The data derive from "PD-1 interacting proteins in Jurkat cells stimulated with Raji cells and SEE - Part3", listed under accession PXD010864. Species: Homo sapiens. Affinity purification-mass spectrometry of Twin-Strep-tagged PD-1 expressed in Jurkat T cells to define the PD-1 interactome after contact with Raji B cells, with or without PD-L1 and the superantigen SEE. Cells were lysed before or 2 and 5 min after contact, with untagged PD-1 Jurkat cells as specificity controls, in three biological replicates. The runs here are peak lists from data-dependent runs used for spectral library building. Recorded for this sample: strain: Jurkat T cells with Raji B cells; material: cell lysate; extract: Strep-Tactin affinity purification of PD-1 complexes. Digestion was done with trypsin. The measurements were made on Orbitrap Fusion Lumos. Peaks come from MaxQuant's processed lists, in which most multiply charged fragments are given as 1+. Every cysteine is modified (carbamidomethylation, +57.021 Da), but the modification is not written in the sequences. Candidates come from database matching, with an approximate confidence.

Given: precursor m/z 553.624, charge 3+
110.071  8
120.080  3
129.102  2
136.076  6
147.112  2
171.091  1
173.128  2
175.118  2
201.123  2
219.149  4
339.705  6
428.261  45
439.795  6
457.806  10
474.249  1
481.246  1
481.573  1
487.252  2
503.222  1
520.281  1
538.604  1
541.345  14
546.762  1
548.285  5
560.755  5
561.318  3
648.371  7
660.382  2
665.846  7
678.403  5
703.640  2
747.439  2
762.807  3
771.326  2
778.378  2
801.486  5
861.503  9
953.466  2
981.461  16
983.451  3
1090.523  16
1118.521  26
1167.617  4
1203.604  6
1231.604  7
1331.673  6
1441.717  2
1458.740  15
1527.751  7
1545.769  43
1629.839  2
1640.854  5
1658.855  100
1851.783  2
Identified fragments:
175.118	y1 +R
428.261	y4 +PGV
541.345	y5 +L
678.403	y6 +H
339.705	y6 2+
520.281	y9 2+ +E(na)PL
1167.617	y10 +Q
665.846	y11 2+ +Y
1458.740	y12 +Q
1545.769	y13 +S
201.123	b2 +LS
771.326	b6
981.461	b8 +PL
1118.521	b9 +H
1231.604	b10 +L
1441.717	y12-NH3
1527.751	y13-H2O
173.128	a2
953.466	a8
1090.523	a9
1203.604	a10
1658.855	parent
110.071	immonium H
136.076	immonium Y
First choice: LSQYQEPLHLPGVR and a sodium ion in place of a proton (+21.982 Da), position not fixed by the fragments
Assignment confidence: 90%
Close rivals: none
Neutral mass: 1657.850 Da